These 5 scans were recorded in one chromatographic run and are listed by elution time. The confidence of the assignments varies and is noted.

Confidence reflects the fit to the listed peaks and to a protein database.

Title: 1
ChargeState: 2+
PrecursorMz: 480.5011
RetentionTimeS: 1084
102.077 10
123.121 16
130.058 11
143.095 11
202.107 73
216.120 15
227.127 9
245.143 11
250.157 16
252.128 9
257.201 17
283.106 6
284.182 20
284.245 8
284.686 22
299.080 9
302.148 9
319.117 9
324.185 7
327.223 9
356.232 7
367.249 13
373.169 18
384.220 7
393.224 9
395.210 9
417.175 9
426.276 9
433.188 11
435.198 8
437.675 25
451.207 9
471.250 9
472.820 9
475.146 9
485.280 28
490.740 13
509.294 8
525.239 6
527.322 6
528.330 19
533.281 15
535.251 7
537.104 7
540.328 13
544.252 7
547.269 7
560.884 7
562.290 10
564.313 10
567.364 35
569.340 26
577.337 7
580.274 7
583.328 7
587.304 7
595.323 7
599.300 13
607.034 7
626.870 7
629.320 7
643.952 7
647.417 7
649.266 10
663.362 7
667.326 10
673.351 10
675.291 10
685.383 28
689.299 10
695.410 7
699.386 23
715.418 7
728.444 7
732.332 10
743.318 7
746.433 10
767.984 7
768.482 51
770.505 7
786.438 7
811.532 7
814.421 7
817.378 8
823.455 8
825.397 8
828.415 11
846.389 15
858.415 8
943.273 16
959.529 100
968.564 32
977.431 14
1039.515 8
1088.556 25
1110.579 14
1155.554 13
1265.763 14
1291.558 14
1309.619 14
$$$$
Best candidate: none found

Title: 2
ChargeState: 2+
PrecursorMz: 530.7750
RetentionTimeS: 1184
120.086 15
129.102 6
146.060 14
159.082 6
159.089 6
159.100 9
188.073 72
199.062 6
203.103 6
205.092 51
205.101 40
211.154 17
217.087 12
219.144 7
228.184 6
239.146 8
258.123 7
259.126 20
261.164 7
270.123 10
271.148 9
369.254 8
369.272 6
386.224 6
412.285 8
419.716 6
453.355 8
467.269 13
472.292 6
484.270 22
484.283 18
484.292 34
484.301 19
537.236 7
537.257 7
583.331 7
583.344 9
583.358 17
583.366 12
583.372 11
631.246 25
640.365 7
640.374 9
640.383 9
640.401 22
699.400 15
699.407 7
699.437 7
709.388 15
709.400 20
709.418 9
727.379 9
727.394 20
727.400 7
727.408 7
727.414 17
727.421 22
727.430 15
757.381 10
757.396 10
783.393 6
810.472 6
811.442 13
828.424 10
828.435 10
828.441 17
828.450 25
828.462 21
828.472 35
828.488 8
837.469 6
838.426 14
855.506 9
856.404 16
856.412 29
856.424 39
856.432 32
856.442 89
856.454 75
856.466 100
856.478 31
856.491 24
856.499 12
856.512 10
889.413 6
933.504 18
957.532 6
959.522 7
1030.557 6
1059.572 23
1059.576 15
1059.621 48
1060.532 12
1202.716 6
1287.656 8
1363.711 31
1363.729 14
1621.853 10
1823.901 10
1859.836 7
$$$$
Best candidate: RVIDVGSEW
Probability correct: 95%
Modifications: none
Precursor error: +0.5 ppm
Labelled peaks: 159.089 Imm-W | 205.101 y1 | 228.184 a2 | 239.146 b2-NH3 | 369.254 b3 | 467.269 b4-NH3 | 484.292 b4 | 583.358 b5 | 640.374 b6 | 709.400 b7-H2O | 727.408 b7 | 828.462 a8 | 838.426 b8-H2O | 856.454 b8

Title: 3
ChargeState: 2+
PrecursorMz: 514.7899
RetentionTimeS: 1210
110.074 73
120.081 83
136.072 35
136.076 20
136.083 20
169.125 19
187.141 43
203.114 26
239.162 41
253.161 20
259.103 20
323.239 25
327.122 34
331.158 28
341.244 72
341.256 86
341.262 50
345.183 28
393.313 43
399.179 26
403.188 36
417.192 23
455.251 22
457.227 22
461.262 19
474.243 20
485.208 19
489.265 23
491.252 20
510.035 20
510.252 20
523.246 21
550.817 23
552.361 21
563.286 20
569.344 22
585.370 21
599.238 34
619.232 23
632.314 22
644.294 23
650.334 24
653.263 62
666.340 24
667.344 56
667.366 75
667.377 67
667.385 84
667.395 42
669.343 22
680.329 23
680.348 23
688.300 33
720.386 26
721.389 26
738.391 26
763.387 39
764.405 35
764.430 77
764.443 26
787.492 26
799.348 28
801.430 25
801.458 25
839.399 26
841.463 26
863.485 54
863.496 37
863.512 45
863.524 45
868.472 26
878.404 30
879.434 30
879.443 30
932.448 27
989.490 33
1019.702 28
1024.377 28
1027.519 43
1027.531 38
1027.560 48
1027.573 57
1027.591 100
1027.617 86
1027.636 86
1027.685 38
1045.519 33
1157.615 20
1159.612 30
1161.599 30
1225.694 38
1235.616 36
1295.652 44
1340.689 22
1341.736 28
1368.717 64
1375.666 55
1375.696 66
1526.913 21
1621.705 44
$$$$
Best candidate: KVLPNDPVF
Probability correct: 70%
Labelled peaks: 120.081 Imm-F | 323.239 b3-H2O | 341.256 b3 | 552.361 b5 | 667.377 b6 | 764.430 b7 | 801.430 y7 | 863.496 b8

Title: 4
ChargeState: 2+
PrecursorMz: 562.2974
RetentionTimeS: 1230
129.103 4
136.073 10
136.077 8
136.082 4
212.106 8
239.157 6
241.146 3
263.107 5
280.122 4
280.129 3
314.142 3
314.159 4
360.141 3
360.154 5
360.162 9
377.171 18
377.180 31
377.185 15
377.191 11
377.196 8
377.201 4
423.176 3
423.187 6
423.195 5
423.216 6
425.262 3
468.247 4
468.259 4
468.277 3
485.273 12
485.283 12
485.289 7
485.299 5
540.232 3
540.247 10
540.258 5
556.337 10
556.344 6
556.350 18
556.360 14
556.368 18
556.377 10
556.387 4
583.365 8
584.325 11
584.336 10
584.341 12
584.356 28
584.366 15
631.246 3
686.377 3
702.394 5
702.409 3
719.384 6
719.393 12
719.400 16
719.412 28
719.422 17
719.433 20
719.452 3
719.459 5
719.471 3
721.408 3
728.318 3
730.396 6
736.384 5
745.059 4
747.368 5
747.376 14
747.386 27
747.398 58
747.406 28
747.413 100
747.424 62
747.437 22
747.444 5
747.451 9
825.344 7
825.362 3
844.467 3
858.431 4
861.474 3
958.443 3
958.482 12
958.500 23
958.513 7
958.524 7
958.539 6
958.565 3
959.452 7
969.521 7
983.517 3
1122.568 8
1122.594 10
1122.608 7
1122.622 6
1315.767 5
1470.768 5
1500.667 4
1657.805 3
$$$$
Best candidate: RTINVYPNF
Probability correct: 95%
Modifications: none
Precursor error: -1.7 ppm
Labelled peaks: 136.077 Imm-Y | 263.107 y2-NH3 | 280.129 y2 | 360.154 y3-NH3 | 377.180 y3 | 468.259 b4-NH3 | 485.283 b4 | 540.247 y4 | 556.360 a5 | 584.356 b5 | 719.422 a6 | 730.396 b6-NH3 | 747.413 b6 | 844.467 b7 | 958.513 b8

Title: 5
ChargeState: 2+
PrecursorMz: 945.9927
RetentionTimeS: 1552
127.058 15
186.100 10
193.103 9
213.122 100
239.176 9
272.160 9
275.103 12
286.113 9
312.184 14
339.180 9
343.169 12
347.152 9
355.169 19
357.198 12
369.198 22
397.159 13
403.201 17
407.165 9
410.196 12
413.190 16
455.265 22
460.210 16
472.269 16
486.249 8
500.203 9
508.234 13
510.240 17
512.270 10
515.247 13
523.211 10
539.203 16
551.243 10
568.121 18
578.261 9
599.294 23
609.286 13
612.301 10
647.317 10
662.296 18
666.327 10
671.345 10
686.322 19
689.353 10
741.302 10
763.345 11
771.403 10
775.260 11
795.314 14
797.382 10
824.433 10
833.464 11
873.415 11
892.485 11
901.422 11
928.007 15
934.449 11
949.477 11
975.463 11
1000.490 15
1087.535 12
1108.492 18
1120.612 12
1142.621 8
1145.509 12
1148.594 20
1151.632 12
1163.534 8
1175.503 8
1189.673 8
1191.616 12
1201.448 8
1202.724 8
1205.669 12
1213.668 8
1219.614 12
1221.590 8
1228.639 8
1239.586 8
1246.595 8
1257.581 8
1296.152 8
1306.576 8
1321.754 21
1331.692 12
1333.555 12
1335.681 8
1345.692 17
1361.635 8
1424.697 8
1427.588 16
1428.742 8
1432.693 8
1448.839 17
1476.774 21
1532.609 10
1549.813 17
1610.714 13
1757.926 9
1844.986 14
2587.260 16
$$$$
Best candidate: VEEGLYSRTLAGSITTPP
Probability correct: 50%
Labelled peaks: 213.122 y2 | 934.449 b8 | 1148.594 b10 | 1219.614 b11 | 1345.692 b13-H2O | 1476.774 b14 | 1757.926 b17-H2O

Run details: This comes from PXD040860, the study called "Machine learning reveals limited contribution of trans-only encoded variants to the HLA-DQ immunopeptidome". Material from Homo sapiens was analysed. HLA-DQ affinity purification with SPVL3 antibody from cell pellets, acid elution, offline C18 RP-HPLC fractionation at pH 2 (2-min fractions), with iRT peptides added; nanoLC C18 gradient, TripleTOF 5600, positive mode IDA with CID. Sample conditions: run type: fraction series; strain: IHW09052; material: HLA-homozygous B lymphoblastoid cells; medium: RPMI with 15% fetal bovine serum and sodium pyruvate; extract: HLA-DQ-bound peptides (SPVL3 antibody affinity eluate); fraction: RP-HPLC fraction 22. The peptides were not produced by a protease digestion step. Data were collected on TripleTOF 5600.